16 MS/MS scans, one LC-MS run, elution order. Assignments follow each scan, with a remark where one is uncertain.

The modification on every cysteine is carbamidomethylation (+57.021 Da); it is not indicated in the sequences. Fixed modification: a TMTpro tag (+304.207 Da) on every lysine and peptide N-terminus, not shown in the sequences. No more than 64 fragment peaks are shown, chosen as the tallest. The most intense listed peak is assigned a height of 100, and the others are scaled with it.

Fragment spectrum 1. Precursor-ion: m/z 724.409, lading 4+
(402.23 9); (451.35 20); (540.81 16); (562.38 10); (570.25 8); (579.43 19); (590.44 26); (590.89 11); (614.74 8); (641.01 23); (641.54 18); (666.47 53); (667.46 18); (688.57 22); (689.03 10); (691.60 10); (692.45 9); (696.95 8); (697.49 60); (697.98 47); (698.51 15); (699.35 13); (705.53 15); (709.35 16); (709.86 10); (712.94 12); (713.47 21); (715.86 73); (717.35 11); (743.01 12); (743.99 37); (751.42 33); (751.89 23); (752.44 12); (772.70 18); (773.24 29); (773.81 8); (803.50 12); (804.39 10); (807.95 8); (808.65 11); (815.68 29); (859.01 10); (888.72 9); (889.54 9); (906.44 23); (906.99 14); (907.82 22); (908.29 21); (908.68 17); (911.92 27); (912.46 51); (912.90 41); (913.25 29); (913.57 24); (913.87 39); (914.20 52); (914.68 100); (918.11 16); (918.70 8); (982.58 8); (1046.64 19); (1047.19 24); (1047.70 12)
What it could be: {"SQKQVTIPSQEQEHSQK": "almost certain, 99%"}
Chemical formula: C106[13C]21H211N29[15N]6O40; Monoisotopic mass: 2893.6079 Da
Ions assigned:
451.35: y_1
579.43: y_2
666.47: y_3
803.50: y_4
751.42: y_10^2
807.95: y_11^2
908.29: y_13^2
540.81: b_4^2
590.44: b_5^2
641.01: b_6^2
697.49: b_7^2
918.11: b_11^2
1046.64: b_13^2
743.99: b_14^3
562.38: y_2-NH3
667.46: y_3 M+1

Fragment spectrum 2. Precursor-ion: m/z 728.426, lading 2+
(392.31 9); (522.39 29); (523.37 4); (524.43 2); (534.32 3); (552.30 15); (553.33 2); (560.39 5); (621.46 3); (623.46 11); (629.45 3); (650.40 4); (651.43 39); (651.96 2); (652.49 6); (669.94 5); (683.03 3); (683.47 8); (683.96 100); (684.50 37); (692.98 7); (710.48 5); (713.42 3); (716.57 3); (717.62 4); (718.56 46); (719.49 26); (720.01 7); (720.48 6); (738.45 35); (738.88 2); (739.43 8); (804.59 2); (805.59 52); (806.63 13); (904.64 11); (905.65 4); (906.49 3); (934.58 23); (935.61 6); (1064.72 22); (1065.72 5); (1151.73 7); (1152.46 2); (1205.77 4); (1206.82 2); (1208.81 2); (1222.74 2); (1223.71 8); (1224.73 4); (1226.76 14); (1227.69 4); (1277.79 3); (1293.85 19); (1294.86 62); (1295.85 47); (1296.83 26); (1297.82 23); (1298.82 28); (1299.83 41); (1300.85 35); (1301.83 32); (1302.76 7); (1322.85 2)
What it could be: {"SCVSPVKA": "almost certain, 99%"}
Chemical formula: C51[13C]14H112N12[15N]4O18S; Monoisotopic mass: 1454.8412 Da; Protein match: WAP four-disulfide core domain protein 5 (SLPI, A0A5F7ZQ54); Protein positions: 125-132
Ions assigned:
522.39: y_2
621.46: y_3
718.56: y_4
805.59: y_5
904.64: y_6
1064.72: y_7
392.31: b_1
552.30: b_2
651.43: b_3
738.45: b_4
934.58: b_6
683.96: b_7^2
534.32: b_2-H2O
623.46: a_3
710.48: a_4
523.37: y_2 M+1
553.33: b_2 M+1
806.63: y_5 M+1
905.65: y_6 M+1
935.61: b_6 M+1
1065.72: y_7 M+1

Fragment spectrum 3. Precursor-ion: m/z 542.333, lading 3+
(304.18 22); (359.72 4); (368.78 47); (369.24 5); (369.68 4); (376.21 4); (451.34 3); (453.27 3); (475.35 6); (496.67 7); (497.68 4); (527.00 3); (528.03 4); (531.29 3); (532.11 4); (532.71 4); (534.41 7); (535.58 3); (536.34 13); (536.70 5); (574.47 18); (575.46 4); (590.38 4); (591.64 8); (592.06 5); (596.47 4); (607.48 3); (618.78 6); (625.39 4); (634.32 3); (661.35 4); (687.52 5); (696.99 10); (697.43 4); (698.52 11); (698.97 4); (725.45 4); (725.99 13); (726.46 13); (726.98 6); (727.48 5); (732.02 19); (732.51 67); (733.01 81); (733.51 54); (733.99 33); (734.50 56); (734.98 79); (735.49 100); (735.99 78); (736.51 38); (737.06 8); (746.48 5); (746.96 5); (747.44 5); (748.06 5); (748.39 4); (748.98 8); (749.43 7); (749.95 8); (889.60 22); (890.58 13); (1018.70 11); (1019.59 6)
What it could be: {"AVVLSDEKR": "almost certain, 99%"}
Chemical formula: C59[13C]14H127N15[15N]4O21; Monoisotopic mass: 1623.9805 Da
Ions assigned:
607.48: y_2
304.18: y_2^2
736.51: y_3
368.78: y_3^2
625.39: y_8^2
475.35: b_2
574.47: b_3
687.52: b_4
889.60: b_6
1018.70: b_7
725.99: b_8^2
536.34: precursor-H2O^3
575.46: b_3 M+1
890.58: b_6 M+1
1019.59: b_7 M+1

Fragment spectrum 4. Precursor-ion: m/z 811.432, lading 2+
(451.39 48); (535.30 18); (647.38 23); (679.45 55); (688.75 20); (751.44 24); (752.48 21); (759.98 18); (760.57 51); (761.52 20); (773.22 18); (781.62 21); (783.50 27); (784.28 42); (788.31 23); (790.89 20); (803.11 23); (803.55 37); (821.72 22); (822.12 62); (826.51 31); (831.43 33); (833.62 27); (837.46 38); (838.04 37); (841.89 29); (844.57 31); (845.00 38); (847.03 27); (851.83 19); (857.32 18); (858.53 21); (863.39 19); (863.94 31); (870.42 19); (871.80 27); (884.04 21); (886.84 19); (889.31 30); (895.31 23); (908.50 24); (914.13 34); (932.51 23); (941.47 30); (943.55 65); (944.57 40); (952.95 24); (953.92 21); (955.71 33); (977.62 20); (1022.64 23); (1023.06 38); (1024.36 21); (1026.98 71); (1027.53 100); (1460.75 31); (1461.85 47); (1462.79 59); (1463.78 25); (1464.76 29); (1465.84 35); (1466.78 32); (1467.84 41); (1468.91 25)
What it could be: {"TETFCPMK": "highly likely, 90%"}
Chemical formula: C59[13C]14H118N12[15N]4O20S2; Monoisotopic mass: 1620.8501 Da; Protein match: VWFD domain-containing protein (F7GIC0)
Ions assigned:
451.39: y_1
679.45: y_3
535.30: b_2
783.50: b_4
943.55: b_5
1022.64: b_6-H2O
944.57: b_5 M+1

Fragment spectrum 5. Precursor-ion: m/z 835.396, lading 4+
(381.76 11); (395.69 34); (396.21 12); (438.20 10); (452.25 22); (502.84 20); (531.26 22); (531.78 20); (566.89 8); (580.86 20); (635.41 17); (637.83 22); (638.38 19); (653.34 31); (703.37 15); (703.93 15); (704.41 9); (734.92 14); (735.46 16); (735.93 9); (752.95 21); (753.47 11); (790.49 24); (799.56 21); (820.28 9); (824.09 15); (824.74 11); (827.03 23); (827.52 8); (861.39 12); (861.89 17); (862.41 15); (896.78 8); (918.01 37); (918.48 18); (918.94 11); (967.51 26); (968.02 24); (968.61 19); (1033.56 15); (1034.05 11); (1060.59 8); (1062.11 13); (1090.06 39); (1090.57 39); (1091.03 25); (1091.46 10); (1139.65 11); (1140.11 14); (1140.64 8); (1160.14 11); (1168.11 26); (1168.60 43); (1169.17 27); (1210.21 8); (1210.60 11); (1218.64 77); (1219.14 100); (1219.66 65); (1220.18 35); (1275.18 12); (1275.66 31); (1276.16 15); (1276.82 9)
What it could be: {"CSTHITGVNMVLNECQGGSCIQRPCR": "highly likely, 90%"}
Chemical formula: C127[13C]7H225N43[15N]2O44S5; Monoisotopic mass: 3337.5531 Da
Ions assigned:
861.39: y_14^2
918.01: y_15^2
967.51: y_16^2
1090.06: y_18^2
1139.65: y_19^2
1168.11: y_20^2
1218.64: y_21^2
1275.18: y_22^2
653.34: b_3
790.49: b_4
395.69: b_4^2
452.25: b_5^2
502.84: b_6^2
580.86: b_8^2
637.83: b_9^2
703.37: b_10^2
752.95: b_11^2
635.41: b_3-H2O

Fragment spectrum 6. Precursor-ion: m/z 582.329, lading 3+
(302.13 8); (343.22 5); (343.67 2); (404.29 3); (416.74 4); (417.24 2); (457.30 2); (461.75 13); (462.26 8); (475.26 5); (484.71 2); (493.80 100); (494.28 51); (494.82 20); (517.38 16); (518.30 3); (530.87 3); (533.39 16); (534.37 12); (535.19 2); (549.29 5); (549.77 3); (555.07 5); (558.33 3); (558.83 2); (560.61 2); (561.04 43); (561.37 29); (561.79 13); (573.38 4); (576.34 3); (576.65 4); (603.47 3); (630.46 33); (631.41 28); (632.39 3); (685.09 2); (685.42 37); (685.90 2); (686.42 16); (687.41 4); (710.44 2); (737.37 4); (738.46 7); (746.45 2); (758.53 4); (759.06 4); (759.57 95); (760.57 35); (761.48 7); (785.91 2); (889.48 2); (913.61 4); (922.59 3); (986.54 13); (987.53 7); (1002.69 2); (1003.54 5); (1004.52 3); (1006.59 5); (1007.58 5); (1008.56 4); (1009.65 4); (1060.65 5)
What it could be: {"VIIEPGM[Oxidation]PLYHR": "almost certain, 99%"}
Chemical formula: C74[13C]7H130N18[15N]2O20S; Monoisotopic mass: 1743.9667 Da
Ions assigned:
475.26: y_3
685.42: y_5
416.74: y_6^2
889.48: y_7
986.54: y_8
493.80: y_8^2
558.33: y_9^2
404.29: b_1
517.38: b_2
630.46: b_3
759.57: b_4
913.61: b_6
1060.65: b_7
530.87: b_7^2
518.30: b_2 M+1
760.57: b_4 M+1
987.53: y_8 M+1

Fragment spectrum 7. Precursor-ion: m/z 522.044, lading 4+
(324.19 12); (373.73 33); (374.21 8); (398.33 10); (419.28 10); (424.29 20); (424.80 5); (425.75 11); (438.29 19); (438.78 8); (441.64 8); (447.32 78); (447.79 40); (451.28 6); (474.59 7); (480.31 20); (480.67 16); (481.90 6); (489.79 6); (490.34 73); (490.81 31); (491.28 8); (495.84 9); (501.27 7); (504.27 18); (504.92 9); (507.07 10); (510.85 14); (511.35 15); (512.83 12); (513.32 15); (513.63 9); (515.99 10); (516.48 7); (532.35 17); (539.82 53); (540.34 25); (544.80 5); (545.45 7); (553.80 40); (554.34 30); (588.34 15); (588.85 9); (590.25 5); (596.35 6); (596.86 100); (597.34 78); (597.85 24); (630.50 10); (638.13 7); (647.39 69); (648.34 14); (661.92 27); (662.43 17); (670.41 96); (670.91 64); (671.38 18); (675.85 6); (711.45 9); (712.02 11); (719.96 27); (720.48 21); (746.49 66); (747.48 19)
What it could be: {"NIDVFNVEDQKR": "almost certain, 99%"}
Chemical formula: C79[13C]14H151N21[15N]4O28; Monoisotopic mass: 2084.1511 Da
Ions assigned:
490.34: y_5^2
539.82: y_6^2
596.86: y_7^2
670.41: y_8^2
719.96: y_9^2
419.28: b_1
532.35: b_2
647.39: b_3
746.49: b_4
553.80: b_7^2
675.85: b_9^2
447.32: y_8^3 or b_5^2
504.27: b_6^2 or a_2
648.34: b_3 M+1
747.48: b_4 M+1

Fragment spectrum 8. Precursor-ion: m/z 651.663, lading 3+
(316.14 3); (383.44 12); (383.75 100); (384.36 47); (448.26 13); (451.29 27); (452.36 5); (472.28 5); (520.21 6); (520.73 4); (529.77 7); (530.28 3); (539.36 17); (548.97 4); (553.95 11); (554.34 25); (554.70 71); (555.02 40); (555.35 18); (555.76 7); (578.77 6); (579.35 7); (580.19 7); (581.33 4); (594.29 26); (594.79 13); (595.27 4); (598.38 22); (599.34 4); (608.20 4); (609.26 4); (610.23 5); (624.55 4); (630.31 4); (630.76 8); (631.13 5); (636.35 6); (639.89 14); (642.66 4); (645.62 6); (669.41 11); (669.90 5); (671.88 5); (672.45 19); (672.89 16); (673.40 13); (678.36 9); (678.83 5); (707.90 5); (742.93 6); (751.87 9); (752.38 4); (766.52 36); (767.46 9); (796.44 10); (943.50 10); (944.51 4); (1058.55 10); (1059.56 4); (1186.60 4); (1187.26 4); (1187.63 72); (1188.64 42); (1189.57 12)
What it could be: {"SFPCFDEPAM[Oxidation]K": "almost certain, 99%"}
Chemical formula: C75[13C]14H135N15[15N]4O25S2; Monoisotopic mass: 1951.9669 Da; Protein match: Aminopeptidase (ANPEP, F6VKN1); Protein positions: 221-231
Ions assigned:
451.29: y_1
598.38: y_2
669.41: y_3
766.52: y_4
383.75: y_4^2
448.26: y_5^2
579.35: y_7^2
707.90: y_9^2
539.36: b_2
636.35: b_3
796.44: b_4
943.50: b_5
472.28: b_5^2
1058.55: b_6
529.77: b_6^2
1187.63: b_7
594.29: b_7^2
678.36: b_9^2
751.87: b_10^2
520.73: b_6-H2O^2
742.93: b_10-H2O^2
452.36: y_1 M+1
599.34: y_2 M+1
767.46: y_4 M+1
944.51: b_5 M+1
1059.56: b_6 M+1
1188.64: b_7 M+1

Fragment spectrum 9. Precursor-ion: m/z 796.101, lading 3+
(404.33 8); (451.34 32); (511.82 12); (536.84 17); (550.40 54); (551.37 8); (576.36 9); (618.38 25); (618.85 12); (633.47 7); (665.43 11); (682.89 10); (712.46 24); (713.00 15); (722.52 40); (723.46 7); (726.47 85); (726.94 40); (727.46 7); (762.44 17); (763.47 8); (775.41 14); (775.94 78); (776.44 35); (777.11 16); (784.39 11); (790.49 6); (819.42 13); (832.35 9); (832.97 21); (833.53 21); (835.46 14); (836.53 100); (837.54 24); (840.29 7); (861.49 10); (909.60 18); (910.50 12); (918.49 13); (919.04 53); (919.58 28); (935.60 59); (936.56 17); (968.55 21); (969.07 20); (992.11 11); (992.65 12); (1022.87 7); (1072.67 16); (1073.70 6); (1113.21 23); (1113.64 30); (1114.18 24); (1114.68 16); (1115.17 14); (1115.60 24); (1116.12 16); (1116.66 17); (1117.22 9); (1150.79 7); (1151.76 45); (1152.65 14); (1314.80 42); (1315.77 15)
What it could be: {"VTQEFLEYHVNGDVK": "almost certain, 99%"}
Chemical formula: C96[13C]14H170N22[15N]4O32; Monoisotopic mass: 2385.2826 Da
Ions assigned:
451.34: y_1
550.40: y_2
665.43: y_3
722.52: y_4
836.53: y_5
935.60: y_6
1072.67: y_7
536.84: y_7^2
618.38: y_8^2
682.89: y_9^2
992.11: y_14^2
404.33: b_1
633.47: b_3
762.44: b_4
909.60: b_5
1151.76: b_7
576.36: b_7^2
1314.80: b_8
726.47: b_9^2
775.94: b_10^2
832.97: b_11^2
861.49: b_12^2
919.04: b_13^2
968.55: b_14^2
790.49: precursor-H2O^3
551.37: y_2 M+1
723.46: y_4 M+1
763.47: b_4 M+1
837.54: y_5 M+1
910.50: b_5 M+1
936.56: y_6 M+1
1073.70: y_7 M+1
1152.65: b_7 M+1
1315.77: b_8 M+1

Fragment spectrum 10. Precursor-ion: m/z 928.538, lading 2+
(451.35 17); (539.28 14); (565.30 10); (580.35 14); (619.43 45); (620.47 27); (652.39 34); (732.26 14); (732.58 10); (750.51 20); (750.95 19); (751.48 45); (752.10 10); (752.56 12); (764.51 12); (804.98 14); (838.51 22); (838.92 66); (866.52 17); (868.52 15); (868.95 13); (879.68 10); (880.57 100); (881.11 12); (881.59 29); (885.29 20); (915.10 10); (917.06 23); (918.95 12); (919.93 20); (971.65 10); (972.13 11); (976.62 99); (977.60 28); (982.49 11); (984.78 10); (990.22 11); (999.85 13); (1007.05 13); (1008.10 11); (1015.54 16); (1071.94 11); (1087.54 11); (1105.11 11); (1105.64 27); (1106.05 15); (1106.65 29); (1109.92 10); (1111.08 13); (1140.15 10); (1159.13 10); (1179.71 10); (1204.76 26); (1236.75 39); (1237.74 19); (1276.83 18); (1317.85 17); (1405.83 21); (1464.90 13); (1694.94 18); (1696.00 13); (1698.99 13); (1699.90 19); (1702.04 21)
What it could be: {"SFLVEPEGIEK": "almost certain, 99%"}
Chemical formula: C73[13C]14H140N14[15N]4O25; Monoisotopic mass: 1855.0588 Da; Protein match: Ovostatin homolog 2-like (LOC722305, F6TLI5); Protein positions: 849-859
Ions assigned:
451.35: y_1
580.35: y_2
750.51: y_4
879.68: y_5
976.62: y_6
1105.64: y_7
1204.76: y_8
1317.85: y_9
1464.90: y_10
539.28: b_2
652.39: b_3
751.48: b_4
880.57: b_5
1106.65: b_7
1276.83: b_9
1405.83: b_10

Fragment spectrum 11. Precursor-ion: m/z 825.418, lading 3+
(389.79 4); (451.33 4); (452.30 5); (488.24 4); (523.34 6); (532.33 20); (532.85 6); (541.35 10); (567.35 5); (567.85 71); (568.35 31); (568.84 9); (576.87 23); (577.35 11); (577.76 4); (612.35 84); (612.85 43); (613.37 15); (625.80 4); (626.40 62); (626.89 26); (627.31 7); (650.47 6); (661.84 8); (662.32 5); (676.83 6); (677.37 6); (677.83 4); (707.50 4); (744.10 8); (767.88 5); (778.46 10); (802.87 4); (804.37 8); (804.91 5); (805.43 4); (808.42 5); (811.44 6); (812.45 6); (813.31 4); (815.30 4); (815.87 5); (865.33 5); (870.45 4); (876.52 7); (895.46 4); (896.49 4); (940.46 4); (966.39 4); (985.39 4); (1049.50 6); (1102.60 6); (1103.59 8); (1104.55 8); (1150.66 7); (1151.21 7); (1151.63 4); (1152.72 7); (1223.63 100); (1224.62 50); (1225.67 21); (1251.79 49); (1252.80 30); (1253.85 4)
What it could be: {"VFVGATDSAVPCAM[Oxidation]M[Oxidation]LELAR": "highly likely, 90%"}
Chemical formula: C100[13C]7H177N25[15N]2O33S3; Monoisotopic mass: 2473.2340 Da; Protein match: Glutaminyl-peptide cyclotransferase (QPCT, G7N9U7); Protein positions: 153-172
Ions assigned:
488.24: y_4
895.46: y_7
1223.63: y_10
612.35: y_10^2
661.84: y_11^2
650.47: b_3
707.50: b_4
778.46: b_5
541.35: b_8^2
1152.72: b_9
576.87: b_9^2
1251.79: b_10
626.40: b_10^2
1150.66: b_19^2
523.34: a_2
1224.62: y_10 M+1
1252.80: b_10 M+1

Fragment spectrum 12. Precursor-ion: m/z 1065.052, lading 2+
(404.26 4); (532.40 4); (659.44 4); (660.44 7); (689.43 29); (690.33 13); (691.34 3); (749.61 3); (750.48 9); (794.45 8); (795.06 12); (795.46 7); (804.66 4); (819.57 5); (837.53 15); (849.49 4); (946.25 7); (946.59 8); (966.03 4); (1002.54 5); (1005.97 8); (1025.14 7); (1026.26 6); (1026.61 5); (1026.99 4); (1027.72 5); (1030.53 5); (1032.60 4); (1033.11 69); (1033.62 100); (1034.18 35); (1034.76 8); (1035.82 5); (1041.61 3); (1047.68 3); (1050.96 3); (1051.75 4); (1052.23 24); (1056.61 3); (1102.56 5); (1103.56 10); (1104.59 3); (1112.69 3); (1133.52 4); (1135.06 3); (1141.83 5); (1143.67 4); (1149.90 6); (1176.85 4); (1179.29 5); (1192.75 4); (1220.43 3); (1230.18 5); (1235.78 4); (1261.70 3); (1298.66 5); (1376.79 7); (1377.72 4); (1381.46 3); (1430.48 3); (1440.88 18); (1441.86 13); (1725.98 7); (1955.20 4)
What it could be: {"VQAM[Oxidation]YIWIDGTGEGLR": "highly likely, 90%"}
Chemical formula: C89[13C]7H150N22[15N]2O28S; Monoisotopic mass: 2128.0948 Da; Protein match: Glutamine synthetase (GLUL, F7CAM5); Protein positions: 26-41
Ions assigned:
689.43: y_7
1103.56: y_10
1725.98: y_15
404.26: b_1
532.40: b_2
750.48: b_4
1026.61: b_6
1440.88: b_9
1955.20: b_15
690.33: y_7 M+1
1104.59: y_10 M+1
1441.86: b_9 M+1

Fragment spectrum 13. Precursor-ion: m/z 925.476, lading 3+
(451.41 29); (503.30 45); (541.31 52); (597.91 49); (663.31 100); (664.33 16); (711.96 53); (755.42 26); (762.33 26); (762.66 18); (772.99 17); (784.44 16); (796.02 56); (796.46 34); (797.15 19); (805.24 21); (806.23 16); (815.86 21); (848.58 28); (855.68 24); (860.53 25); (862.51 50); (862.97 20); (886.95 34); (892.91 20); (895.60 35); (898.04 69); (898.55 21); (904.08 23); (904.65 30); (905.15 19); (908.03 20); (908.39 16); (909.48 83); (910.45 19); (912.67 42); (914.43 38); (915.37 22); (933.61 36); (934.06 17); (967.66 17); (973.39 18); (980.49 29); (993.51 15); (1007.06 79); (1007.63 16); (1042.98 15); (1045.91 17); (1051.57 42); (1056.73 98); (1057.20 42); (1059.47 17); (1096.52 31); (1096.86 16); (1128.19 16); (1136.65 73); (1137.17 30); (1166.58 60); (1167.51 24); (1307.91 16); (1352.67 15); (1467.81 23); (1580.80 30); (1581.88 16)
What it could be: {"EVGSPHGIILDSVDAAFVCPGSSR": "almost certain, 99%"}
Chemical formula: C114[13C]7H193N31[15N]2O39S; Monoisotopic mass: 2773.4030 Da
Ions assigned:
503.30: y_5
663.31: y_6
762.33: y_7
909.48: y_8
980.49: y_9
1051.57: y_10
1166.58: y_11
1352.67: y_13
1467.81: y_14
1580.80: y_15
904.08: y_17^2
541.31: b_8^2
597.91: b_9^2
1307.91: b_10
711.96: b_11^2
755.42: b_12^2
805.24: b_13^2
862.51: b_14^2
898.04: b_15^2
933.61: b_16^2
1007.06: b_17^2
1056.73: b_18^2
1136.65: b_19^2
796.02: b_13-H2O^2
664.33: y_6 M+1
910.45: y_8 M+1
1167.51: y_11 M+1
1581.88: y_15 M+1

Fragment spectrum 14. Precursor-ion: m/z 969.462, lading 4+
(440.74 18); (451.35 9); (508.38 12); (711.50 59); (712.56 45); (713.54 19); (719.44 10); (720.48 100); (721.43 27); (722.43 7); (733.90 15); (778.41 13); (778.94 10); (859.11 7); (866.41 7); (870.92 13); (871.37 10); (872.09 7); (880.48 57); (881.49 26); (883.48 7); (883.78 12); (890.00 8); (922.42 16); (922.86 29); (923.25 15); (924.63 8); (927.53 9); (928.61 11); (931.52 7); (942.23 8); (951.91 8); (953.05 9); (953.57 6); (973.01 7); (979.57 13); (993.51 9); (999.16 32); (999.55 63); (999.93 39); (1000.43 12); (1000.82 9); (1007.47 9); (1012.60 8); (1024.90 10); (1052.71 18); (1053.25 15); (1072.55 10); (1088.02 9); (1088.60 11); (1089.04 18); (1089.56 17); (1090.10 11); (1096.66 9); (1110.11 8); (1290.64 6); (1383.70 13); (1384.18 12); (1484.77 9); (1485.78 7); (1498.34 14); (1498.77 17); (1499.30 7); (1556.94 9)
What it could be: {"NYDGDVQSDSVAQGYGSLGMM[Oxidation]TSVLVCPDGK": "less likely, 30%", "NYDGDVQSDSVAQGYGSLGM[Oxidation]MTSVLVCPDGK": "less likely, 30%"}
The fragments leave the site open.
Ions assigned, assuming the first:
451.35: y_1
508.38: y_2
720.48: y_4
880.48: y_5
440.74: y_5^2
979.57: y_6
1484.77: b_11
1024.90: b_17^2
1498.34: b_26^2
1096.66: b_7 or y_18^2
721.43: y_4 M+1
881.49: y_5 M+1
1485.78: b_11 M+1

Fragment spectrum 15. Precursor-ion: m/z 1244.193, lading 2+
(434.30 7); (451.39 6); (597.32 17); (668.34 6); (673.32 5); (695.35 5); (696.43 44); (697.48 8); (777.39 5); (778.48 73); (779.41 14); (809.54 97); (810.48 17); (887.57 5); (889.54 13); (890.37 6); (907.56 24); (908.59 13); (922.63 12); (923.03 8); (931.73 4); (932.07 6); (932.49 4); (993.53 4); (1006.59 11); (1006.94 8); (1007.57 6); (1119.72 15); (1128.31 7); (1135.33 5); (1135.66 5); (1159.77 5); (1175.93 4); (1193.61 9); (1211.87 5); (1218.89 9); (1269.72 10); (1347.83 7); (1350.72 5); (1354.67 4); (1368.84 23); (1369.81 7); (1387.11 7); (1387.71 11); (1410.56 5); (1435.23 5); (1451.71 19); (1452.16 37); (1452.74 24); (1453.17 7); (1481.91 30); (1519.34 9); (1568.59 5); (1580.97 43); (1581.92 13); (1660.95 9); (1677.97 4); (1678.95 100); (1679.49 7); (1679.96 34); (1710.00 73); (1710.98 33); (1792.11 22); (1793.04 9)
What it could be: {"EYVLPSFEVIVEPTEK": "almost certain, 99%"}
Chemical formula: C104[13C]14H185N19[15N]4O34; Monoisotopic mass: 2486.3805 Da
Ions assigned:
451.39: y_1
778.48: y_4
907.56: y_5
1006.59: y_6
1119.72: y_7
1218.89: y_8
1347.83: y_9
1581.92: y_11
1678.95: y_12
1792.11: y_13
597.32: b_2
696.43: b_3
809.54: b_4
993.53: b_6
1269.72: b_8
1368.84: b_9
1481.91: b_10
1580.97: b_11
1710.00: b_12
1660.95: y_12-H2O
887.57: y_13-H2O^2
1350.72: b_9-H2O
668.34: a_3
889.54: y_5-H2O or b_5-NH3
697.48: b_3 M+1
779.41: y_4 M+1
810.48: b_4 M+1
908.59: y_5 M+1
1369.81: b_9 M+1
1710.98: b_12 M+1
1793.04: y_13 M+1

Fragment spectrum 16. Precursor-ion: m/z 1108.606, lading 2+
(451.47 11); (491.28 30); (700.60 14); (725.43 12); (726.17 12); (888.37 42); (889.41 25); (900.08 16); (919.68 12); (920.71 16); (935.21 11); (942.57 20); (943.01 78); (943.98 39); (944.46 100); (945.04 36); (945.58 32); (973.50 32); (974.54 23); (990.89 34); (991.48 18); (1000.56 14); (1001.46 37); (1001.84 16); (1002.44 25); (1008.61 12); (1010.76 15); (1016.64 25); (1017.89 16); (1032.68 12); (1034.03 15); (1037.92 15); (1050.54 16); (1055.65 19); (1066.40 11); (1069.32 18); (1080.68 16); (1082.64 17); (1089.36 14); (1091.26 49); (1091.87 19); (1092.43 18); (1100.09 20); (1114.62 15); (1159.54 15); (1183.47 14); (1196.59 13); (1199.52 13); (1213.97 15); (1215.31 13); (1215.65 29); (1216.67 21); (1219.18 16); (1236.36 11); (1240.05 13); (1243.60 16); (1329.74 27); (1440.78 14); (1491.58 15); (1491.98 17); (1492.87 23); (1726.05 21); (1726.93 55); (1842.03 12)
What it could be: {"ADSFYIIESGEVSILIR": "almost certain, 99%"}
Chemical formula: C95[13C]7H163N21[15N]2O31; Monoisotopic mass: 2215.2061 Da
Ions assigned:
973.50: y_9
1215.65: y_11
491.28: b_2
725.43: b_4
888.37: b_5
1001.46: b_6
1114.62: b_7
1243.60: b_8
889.41: b_5 M+1
974.54: y_9 M+1
1216.67: y_11 M+1

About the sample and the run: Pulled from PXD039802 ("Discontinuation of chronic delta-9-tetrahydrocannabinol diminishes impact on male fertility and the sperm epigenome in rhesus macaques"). The origin of the sample is Macaca mulatta. The digest was prepared with trypsin. Instrument of acquisition: Orbitrap Fusion. Fragment tolerance: 0.5 m/z.